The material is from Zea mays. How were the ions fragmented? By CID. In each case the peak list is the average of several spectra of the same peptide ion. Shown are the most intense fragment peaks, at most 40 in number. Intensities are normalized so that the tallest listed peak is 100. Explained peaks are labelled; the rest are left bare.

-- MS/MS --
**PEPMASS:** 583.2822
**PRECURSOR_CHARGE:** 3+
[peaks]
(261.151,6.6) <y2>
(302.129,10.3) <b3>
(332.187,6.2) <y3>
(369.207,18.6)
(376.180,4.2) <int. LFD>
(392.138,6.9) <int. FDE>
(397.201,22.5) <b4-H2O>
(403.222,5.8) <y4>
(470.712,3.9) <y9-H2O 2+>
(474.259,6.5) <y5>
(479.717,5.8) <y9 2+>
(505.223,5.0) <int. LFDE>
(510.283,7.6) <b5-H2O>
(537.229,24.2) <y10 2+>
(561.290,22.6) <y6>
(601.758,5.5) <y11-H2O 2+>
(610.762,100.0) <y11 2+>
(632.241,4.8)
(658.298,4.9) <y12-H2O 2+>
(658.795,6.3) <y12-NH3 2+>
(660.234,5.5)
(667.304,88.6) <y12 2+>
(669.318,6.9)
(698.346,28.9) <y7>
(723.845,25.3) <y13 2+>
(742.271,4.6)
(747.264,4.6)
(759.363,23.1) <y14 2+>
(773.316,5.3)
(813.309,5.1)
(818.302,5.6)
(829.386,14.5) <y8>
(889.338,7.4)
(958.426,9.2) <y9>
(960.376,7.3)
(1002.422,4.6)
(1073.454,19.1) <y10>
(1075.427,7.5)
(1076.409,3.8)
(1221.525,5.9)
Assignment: ETALLFDEMHSAAANK
Assignment confidence: high, 99%
Could also be: none
PTMs: none; Monoisotopic mass: 1746.8247 Da; Intensity explained: 83%